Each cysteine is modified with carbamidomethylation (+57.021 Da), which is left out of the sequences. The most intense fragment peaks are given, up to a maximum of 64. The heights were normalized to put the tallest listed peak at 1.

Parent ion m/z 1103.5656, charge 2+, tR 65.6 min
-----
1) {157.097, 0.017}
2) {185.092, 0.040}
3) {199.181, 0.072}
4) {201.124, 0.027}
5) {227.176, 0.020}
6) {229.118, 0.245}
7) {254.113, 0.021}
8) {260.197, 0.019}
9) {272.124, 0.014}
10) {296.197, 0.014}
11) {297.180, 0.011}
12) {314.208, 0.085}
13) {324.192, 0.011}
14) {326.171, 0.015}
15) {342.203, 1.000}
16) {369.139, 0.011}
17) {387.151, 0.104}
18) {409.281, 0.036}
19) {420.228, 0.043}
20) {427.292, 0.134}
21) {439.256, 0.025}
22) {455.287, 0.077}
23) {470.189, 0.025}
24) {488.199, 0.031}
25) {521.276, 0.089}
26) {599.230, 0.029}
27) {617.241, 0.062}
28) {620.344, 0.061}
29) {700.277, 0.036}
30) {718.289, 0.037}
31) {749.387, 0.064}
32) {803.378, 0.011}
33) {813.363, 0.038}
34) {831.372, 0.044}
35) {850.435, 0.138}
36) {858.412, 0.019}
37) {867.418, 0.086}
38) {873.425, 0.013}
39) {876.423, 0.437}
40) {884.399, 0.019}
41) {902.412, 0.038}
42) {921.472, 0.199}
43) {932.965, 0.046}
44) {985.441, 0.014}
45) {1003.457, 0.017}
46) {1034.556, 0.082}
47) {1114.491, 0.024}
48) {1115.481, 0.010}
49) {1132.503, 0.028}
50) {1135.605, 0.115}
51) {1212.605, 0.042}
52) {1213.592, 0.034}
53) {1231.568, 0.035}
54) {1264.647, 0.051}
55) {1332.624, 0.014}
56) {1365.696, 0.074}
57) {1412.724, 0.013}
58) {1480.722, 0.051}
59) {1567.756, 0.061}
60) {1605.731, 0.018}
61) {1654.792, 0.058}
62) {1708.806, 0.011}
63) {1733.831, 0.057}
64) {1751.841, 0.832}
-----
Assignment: IDLIPSSDTETLATEVTCLK
Posterior probability: 0.99
Modifications: only the fixed ones
Calculated monoisotopic mass: 2205.1086 Da
Precursor error: +3.6 ppm
Matched intensity: 87%
Bonds covered: 17 of 19
From protein: DUF2594 family protein (GPY51_08170, A0A6L9JJ22)
Residues: 4-23
Species: Photorhabdus laumondii
Neutral mass: 2205.117 Da
Order not fixed by the main ion series: I1-D2, L19-K20
Peaks accounted for:
ion	m/z
internal PS-CO	157.097
internal PS	185.092
internal LI-CO	199.181
a2	201.124
internal LI	227.176
b2	229.118
internal PSS-H2O	254.113
y2	260.197
internal PSS	272.124
a3	314.208
b3-H2O	324.192
b3	342.203
internal PSSD	387.151
y3	420.228
a4	427.292
internal DLIP	439.256
b4	455.287
internal PSSDT	488.199
y4	521.276
internal PSSDTE	617.241
y5	620.344
y6	749.387
y7	850.435
y16-H2O++	867.418
y16++	876.423
y8	921.472
y17++	932.965
y9	1034.556
y10	1135.605
y11	1264.647
y12	1365.696
y13	1480.722
y14	1567.756
y15	1654.792
y16-H2O	1733.831
y16	1751.841

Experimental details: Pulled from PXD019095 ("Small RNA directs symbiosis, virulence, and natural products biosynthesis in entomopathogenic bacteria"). Species sampled: Photorhabdus laumondii. Cleaved with trypsin. Run on Q Exactive.